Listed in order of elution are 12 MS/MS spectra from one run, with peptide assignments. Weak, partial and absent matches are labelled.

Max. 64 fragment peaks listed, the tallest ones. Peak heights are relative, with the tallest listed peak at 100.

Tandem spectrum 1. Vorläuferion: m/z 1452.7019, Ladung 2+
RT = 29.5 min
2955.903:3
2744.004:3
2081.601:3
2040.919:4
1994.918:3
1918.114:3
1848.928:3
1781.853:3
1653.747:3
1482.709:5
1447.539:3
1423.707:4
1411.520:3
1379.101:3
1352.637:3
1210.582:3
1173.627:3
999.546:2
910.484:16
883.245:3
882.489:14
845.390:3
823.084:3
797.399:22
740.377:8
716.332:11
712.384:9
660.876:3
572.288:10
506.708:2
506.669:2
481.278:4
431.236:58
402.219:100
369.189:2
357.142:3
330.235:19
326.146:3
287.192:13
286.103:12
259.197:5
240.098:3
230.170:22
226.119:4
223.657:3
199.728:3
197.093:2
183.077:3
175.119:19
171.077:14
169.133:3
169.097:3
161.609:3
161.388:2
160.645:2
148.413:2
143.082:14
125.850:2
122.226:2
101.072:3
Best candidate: [TMT6plex]-GDP[Oxidation]GPAGLP[Oxidation]GSQGAP[Oxidation]GTP[Oxidation]GPVGAP[Oxidation]GDAGQR, 0.35; another sequence or form, 0.65
Neutral mass: 2903.389 Da
Ion assignments: Q immonium 101.072, internal P[Oxidation]G-CO 143.082, internal PA 169.097, internal P[Oxidation]G 171.077, y1 175.119, internal GPA 226.119, tag ion 230.170, a1 259.197, internal DP[Oxidation]G 286.103, b1 287.192, internal AP[Oxidation]GD 357.142, b2 402.219, y4 431.236, b4 572.288, a6 712.384, y7 716.332, b6 740.377, b7 797.399, a8 882.489, b8 910.484, y13 1210.582, b14 1423.707, y22 1994.918

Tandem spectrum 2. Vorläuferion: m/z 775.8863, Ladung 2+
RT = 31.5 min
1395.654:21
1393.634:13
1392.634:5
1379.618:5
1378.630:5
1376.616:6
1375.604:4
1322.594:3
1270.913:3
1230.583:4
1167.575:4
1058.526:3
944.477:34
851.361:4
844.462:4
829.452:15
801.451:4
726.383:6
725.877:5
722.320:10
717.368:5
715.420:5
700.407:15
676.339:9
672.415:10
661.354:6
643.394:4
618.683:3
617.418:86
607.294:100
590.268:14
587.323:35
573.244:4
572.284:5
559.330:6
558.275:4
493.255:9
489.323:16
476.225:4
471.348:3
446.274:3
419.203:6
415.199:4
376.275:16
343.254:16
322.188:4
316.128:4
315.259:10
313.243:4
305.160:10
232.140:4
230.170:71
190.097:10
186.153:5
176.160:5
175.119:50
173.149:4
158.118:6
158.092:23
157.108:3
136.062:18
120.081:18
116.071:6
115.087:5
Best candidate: [TMT6plex]-EK[Succinyl]IEDNGNFR, 0.90
Modified residues: a TMT 6/10/11-plex tag on the N-terminus and succinylation on K2 | Calculated mass: 1549.7575 Da | Error: +0.3 ppm | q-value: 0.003 | Neutral mass: 1549.758 Da
Ion assignments: F immonium 120.081, y1-H2O 157.108, y1-NH3 158.092, y1 175.119, tag ion 230.170, y2-NH3 305.160, y2 322.188, y3-NH3 419.203, y4-NH3 476.225, y4 493.255, b7^2+ 558.275, a2 559.330, b2 587.323, y5-NH3 590.268, y5 607.294, a3 672.415, b3 700.407, y6 722.320, a4 801.451, b4 829.452, y7 851.361, b5 944.477, b6 1058.526

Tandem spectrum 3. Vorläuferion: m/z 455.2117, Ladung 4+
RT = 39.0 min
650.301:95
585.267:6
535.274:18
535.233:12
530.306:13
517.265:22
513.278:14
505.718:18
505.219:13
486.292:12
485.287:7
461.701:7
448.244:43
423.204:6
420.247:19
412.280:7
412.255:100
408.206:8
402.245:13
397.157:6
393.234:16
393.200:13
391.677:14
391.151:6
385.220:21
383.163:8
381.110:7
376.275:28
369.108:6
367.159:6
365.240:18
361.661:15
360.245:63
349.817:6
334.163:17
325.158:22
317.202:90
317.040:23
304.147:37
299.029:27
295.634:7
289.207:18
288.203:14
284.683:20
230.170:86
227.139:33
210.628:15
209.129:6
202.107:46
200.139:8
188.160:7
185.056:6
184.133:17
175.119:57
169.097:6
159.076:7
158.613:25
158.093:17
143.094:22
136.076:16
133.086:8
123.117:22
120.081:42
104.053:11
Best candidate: [TMT6plex]-SMSDVSAEDVQNLR with a calcium ion in place of two protons (+37.947 Da) (unlocalised), 0.90
Protein's organism: Mus musculus | Neutral mass: 1816.818 Da
Ion assignments: M immonium 104.053, y1-NH3 158.093, y1 175.119, tag ion 230.170, y2 288.203, a1 289.207, b1 317.202, internal D[Cation:Ca]VQ 381.110, y6-NH3^2+ 383.163, y3-NH3 385.220, y6^2+ 391.677, y3 402.245, a2 420.247, b2 448.244, y4-NH3 513.278, b3-H2O 517.265, y4 530.306, y9^2+ 535.233, b3 535.274, b4 650.301

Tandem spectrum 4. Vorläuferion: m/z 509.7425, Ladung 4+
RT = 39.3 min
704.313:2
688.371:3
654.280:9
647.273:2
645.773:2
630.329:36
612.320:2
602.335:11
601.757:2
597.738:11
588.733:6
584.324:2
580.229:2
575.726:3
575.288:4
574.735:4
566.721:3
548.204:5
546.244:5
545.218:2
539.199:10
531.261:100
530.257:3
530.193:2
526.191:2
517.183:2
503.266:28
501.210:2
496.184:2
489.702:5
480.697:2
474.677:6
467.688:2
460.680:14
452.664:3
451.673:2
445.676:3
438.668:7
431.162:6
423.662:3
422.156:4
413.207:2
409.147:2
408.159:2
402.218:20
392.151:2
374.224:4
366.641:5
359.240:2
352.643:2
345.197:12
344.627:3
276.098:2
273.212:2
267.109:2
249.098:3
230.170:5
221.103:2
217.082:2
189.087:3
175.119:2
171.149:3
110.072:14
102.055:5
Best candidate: [TMT6plex]-DGEVVSEATQQQHEVL, carrying a calcium ion in place of two protons (+37.947 Da) at an undetermined site, 0.40; another sequence or form, 0.60
Neutral mass: 2034.941 Da
Ion assignments: E immonium 102.055, H immonium 110.072, internal SE-CO 189.087, internal SE 217.082, tag ion 230.170, b1 345.197, a2 374.224, b2 402.218, a3 503.266, b3 531.261, y9^2+ 546.244, y10-H2O^2+ 601.757, a4 602.335, b4-H2O 612.320, b4 630.329, y11-NH3^2+ 645.773, y11^2+ 654.280

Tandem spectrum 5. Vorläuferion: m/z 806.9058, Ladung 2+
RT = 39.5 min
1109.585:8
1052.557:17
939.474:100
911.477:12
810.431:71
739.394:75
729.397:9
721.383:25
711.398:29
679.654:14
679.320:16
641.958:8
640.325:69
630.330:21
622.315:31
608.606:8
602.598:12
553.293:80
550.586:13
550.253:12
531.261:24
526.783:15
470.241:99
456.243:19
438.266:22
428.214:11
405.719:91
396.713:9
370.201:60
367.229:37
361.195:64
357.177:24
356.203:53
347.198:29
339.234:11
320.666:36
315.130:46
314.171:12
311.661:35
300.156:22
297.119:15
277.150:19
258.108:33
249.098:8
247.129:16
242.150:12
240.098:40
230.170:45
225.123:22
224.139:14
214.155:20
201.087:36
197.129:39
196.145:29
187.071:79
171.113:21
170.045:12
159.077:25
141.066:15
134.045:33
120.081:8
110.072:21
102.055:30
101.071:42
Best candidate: [TMT6plex]-HADSVAELGEQID, 0.99
Modified residues: a TMT 6/10/11-plex tag on the N-terminus | Calculated mass: 1611.7943 Da | Error: +1.7 ppm | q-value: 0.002 | Neutral mass: 1611.797 Da
Ion assignments: Q immonium 101.071, E immonium 102.055, H immonium 110.072, y1 134.045, internal AD-CO 159.077, internal VA 171.113, internal AD 187.071, internal AE 201.087, internal QI-CO 214.155, tag ion 230.170, internal EQ-H2O 240.098, internal QI 242.150, y2 247.129, internal EQ 258.108, internal GEQ-H2O 297.119, internal VAE 300.156, internal AEL 314.171, internal GEQ 315.130, a1 339.234, y3-H2O 357.177, b1 367.229, b6-H2O^2+ 396.713, b6^2+ 405.719, internal LGEQ 428.214, b2 438.266, b7^2+ 470.241, b8^2+ 526.783, b3 553.293, b4-H2O 622.315, b4 640.325, a5 711.398, b5-H2O 721.383, b5 739.394, b6 810.431, a7 911.477, b7 939.474, b8 1052.557, b9 1109.585

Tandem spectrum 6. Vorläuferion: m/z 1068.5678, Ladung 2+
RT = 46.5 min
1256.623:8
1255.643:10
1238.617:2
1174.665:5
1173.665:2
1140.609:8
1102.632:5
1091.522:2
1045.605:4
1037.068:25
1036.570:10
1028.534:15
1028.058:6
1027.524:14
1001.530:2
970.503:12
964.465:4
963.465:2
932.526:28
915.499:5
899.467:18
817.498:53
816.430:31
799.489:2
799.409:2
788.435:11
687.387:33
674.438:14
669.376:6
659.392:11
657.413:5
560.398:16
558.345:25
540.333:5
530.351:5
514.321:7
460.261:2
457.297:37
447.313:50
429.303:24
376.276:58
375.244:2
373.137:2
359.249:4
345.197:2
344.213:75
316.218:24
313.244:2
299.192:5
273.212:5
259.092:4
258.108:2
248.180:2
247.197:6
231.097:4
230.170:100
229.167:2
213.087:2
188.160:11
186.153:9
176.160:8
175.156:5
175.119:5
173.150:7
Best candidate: [TMT6plex]-NLTEEM[Oxidation]AGLDE[Methyl]NIAK[TMT6plex], 0.90
Modified residues: a TMT 6/10/11-plex tag on the N-terminus, oxidation on M6, methylation on E11 and a TMT 6/10/11-plex tag on K15 | Calculated mass: 2135.1186 Da | Error: +1.2 ppm | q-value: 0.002 | Neutral mass: 2135.121 Da
Ion assignments: internal TE-H2O 213.087, tag ion 230.170, internal TE 231.097, internal E[Methyl]N 258.108, internal EE 259.092, a1 316.218, b1 344.213, y1-NH3 359.249, internal DE[Methyl]N 373.137, y1 376.276, a2 429.303, y2 447.313, b2 457.297, a3 530.351, b3-H2O 540.333, b3 558.345, y3 560.398, y4-NH3 657.413, a4 659.392, b4-H2O 669.376, y4 674.438, b4 687.387, a5 788.435, b5-NH3 799.409, y5-H2O 799.489, b5 816.430, y5 817.498, b6-CH4SO 899.467, y6-NH3 915.499, y6 932.526, b6 963.465, b7-CH4SO 970.503, b8-CH4SO 1027.524, b8-CH4SO iso1 1028.534, precursor-CH4SO^2+ 1036.570, y7 1045.605, b8 1091.522, y8 1102.632, b9-CH4SO 1140.609, y9 1173.665, b10-CH4SO 1255.643

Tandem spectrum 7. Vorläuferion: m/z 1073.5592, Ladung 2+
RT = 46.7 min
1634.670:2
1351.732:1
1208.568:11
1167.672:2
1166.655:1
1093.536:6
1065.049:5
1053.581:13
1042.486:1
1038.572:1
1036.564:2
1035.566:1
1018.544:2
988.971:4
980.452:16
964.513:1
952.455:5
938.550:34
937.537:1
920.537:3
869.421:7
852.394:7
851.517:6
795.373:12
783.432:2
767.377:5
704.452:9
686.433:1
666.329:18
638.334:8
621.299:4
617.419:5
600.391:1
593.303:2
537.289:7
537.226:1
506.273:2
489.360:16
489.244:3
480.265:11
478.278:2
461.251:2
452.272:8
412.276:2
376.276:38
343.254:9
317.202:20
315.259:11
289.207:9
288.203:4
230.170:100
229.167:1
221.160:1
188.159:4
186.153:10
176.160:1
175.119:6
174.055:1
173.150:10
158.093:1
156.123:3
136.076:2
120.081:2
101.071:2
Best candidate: [TMT6plex]-SYGEEGQLN[Deamidated]SFSQLK[TMT6plex], 0.99
Modified residues: a TMT 6/10/11-plex tag on the N-terminus, deamidation on N9 and a TMT 6/10/11-plex tag on K15 | Calculated mass: 2145.0996 Da | Error: +2.0 ppm | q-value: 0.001 | Neutral mass: 2145.104 Da
Ion assignments: Q immonium 101.071, F immonium 120.081, Y immonium 136.076, tag ion 230.170, a1 289.207, b1 317.202, y1 376.276, a2 452.272, b2 480.265, y2 489.360, b3 537.289, y3-NH3 600.391, y3 617.419, a4 638.334, b4 666.329, y4-H2O 686.433, y4 704.452, a5 767.377, b5 795.373, y5 851.517, b6 852.394, y6-H2O 920.537, y6 938.550, a7 952.455, b7 980.452, y7-H2O 1035.566, y7-H2O iso1 1036.564, y7 1053.581, precursor-NH3^2+ 1065.049, b8 1093.536, y8 1166.655, b9 1208.568, y10 1351.732

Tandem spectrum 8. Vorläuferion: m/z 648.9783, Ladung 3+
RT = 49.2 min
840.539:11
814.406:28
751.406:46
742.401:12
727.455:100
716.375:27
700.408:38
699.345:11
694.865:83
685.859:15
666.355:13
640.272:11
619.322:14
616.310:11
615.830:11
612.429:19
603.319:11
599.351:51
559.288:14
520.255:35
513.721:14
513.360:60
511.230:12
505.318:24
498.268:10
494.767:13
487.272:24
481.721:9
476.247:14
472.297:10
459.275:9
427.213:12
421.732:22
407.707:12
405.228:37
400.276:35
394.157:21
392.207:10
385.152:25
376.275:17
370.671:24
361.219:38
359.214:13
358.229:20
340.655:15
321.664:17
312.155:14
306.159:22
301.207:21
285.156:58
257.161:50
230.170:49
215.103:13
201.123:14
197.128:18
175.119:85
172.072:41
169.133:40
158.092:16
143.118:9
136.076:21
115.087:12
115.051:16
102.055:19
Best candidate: [TMT6plex]-GAEEM[Oxidation]ETVIPVDVMR, carrying an aluminium ion in place of three protons (+23.958 Da) at an undetermined site, 0.90
Protein's organism: Mus musculus | Neutral mass: 1943.913 Da
Ion assignments: E immonium 102.055, y1-NH3 158.092, y1 175.119, tag ion 230.170, y2 306.159, b2 358.229, y3 405.228, b3 511.230, y4 520.255, y5 619.322, b4 640.272, y6-NH3 699.345, y6 716.375

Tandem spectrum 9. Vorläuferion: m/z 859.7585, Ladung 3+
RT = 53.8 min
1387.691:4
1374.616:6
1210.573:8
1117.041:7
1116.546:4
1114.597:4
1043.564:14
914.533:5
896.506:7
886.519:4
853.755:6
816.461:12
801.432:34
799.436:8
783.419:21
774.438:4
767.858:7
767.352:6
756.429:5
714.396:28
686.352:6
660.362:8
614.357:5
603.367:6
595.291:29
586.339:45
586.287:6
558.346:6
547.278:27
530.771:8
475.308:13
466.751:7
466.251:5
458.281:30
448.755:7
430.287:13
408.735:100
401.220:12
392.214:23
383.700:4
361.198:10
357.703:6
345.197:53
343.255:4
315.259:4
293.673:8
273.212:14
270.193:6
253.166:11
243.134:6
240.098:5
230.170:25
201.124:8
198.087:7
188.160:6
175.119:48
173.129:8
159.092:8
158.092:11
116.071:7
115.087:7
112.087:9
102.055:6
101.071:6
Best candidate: [TMT6plex]-DLQQSIEAASDEEDLRWWR isolated at M+1, 0.99
Modified residues: a TMT 6/10/11-plex tag on the N-terminus | Calculated mass: 2575.2506 Da | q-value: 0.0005 | Protein's organism: Mus musculus | Neutral mass: 2576.254 Da (M+1 peak)
Ion assignments: Q immonium 101.071, E immonium 102.055, R-NH3 immonium 112.087, y1-NH3 158.092, W immonium 159.092, internal SI-CO 173.129, y1 175.119, internal SI 201.124, tag ion 230.170, internal IE 243.134, internal LR 270.193, b1 345.197, y2 361.198, y5^2+ 408.735, a2 430.287, b2 458.281, y6^2+ 466.251, y6^2+ iso1 466.751, y7^2+ 530.771, y3 547.278, a3 558.346, y8-H2O^2+ 586.287, b3 586.339, y8^2+ 595.291, y4-NH3 686.352, b4 714.396, y12^2+ 767.352, y12^2+ iso1 767.858, b5-H2O 783.419, y5-NH3 799.436, b5 801.432, y5 816.461, precursor-NH3^3+ 853.755, b6-H2O 896.506, b7 1043.564, b8 1114.597, y18^2+ 1116.546, y18^2+ iso1 1117.041, y10-NH3 1374.616, b11 1387.691

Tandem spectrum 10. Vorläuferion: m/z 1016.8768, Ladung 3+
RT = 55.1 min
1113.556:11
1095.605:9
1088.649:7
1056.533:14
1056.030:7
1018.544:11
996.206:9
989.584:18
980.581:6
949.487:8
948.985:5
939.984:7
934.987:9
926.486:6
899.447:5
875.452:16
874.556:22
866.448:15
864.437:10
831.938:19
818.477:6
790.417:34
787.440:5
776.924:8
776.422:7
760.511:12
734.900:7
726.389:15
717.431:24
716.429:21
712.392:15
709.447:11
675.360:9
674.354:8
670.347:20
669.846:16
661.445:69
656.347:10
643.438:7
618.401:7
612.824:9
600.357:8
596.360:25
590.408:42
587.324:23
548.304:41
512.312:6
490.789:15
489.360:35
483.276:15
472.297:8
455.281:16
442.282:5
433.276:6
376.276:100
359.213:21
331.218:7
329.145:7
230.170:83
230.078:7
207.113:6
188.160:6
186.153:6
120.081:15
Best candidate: [TMT6plex]-D[Dehydrated]GVLLRDDENLQM[Oxidation]SFVDNVATLK[TMT6plex], 0.85; another sequence or form, 0.15
Modified residues: a TMT 6/10/11-plex tag on the N-terminus, dehydration on D1, oxidation on M13 and a TMT 6/10/11-plex tag on K23 | Calculated mass: 3047.6003 Da | Error: +2.7 ppm | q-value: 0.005 | Protein's organism: Mus musculus | Neutral mass: 3047.609 Da
Ion assignments: F immonium 120.081, internal DN 230.078, tag ion 230.170, internal VDN 329.145, y1 376.276, b6^2+ 433.276, a3 455.281, b3 483.276, y2 489.360, b7^2+ 490.789, b8^2+ 548.304, y3 590.408, b4 596.360, b9^2+ 612.824, y4-H2O 643.438, y4 661.445, b10^2+ 669.846, b10^2+ iso1 670.347, b5 709.447, b11^2+ 726.389, y5 760.511, b12^2+ 790.417, y6 874.556, b7 980.581, y7 989.584, y8 1088.649, b8 1095.605

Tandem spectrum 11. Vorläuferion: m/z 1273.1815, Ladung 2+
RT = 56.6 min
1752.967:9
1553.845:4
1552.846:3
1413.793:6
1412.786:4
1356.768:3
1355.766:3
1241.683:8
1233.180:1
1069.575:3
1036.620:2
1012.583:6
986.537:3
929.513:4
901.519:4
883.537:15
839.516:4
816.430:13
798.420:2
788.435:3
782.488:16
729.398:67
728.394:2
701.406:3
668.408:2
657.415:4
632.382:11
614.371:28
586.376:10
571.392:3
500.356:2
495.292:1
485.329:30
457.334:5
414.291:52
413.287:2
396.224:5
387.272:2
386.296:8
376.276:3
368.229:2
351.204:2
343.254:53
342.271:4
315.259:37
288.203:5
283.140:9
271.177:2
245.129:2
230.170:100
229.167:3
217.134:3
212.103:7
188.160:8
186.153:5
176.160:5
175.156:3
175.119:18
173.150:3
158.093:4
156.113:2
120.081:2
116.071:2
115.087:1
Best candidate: [TMT6plex]-IAAEN[Deamidated]SIGM[Oxidation]GPFVETPNALVIR, 0.99
Modified residues: a TMT 6/10/11-plex tag on the N-terminus, deamidation on N5 and oxidation on M9 | Calculated mass: 2544.3461 Da | Error: +0.9 ppm | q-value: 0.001 | Protein's organism: Mus musculus | Neutral mass: 2544.348 Da
Ion assignments: F immonium 120.081, y1-NH3 158.093, y1 175.119, internal PN 212.103, internal PF-CO 217.134, tag ion 230.170, internal PF 245.129, y2-NH3 271.177, internal PNA 283.140, y2 288.203, a1 315.259, b1 343.254, a2 386.296, y3 387.272, internal PNAL 396.224, b2 414.291, a3 457.334, b3 485.329, internal PNALV 495.292, y4 500.356, y5 571.392, a4 586.376, b4 614.371, y6-NH3 668.408, a5 701.406, b5 729.398, y7 782.488, a6 788.435, b6-H2O 798.420, b6 816.430, y8 883.537, a7 901.519, b7 929.513, b8 986.537, y9 1012.583, b9-CH4SO 1069.575, y11-NH3 1241.683, y12 1355.766, y12 iso1 1356.768, y13 1412.786, y13 iso1 1413.793, y15-CH4SO 1552.846, y15-CH4SO iso1 1553.845, y17-CH4SO 1752.967

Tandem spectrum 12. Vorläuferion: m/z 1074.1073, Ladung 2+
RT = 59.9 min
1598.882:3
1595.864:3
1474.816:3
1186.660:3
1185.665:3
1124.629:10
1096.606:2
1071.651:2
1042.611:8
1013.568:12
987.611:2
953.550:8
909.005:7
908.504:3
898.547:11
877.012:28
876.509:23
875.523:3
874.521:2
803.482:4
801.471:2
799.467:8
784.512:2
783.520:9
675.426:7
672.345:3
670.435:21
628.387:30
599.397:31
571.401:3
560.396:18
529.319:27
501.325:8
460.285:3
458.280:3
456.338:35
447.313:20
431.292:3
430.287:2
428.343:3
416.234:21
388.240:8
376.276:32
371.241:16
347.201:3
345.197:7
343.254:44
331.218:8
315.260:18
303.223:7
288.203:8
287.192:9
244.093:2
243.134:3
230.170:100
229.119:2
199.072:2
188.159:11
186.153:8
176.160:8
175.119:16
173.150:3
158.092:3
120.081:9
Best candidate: [TMT6plex]-LLE[Methyl]ALDDM[Oxidation]LAQDIAK[TMT6plex], 0.90
Modified residues: a TMT 6/10/11-plex tag on the N-terminus, methylation on E3, oxidation on M8 and a TMT 6/10/11-plex tag on K15 | Calculated mass: 2146.1961 Da | Error: +1.8 ppm | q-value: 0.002 | Protein's organism: Mus musculus | Neutral mass: 2146.200 Da
Ion assignments: tag ion 230.170, a1 315.260, b1 343.254, y1 376.276, a2 428.343, y2-NH3 430.287, y2 447.313, b2 456.338, y3 560.396, a3 571.401, b3 599.397, b4 670.435, y4 675.426, b5 783.520, y5 803.482, y6 874.521, b6 898.547, y7 987.611, b7 1013.568, b8-CH4SO 1096.606, y9-CH4SO 1185.665, y9-CH4SO iso1 1186.660

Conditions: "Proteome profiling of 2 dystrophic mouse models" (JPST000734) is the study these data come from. The specimen is from Mus musculus. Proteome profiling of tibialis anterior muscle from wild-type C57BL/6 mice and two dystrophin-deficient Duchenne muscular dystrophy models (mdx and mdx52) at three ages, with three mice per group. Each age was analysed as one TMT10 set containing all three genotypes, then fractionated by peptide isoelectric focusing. Experimental condition: strain: C57BL/6 background; material: tibialis anterior muscle; health: mixed: healthy and Duchenne muscular dystrophy models; time: 80 weeks of age; multiplexed genotypes: wild type, mdx, mdx52 (3 mice each); fraction: IEF fraction 15. Peptides were produced with trypsin as the protease. Acquisition: HCD on Q Exactive.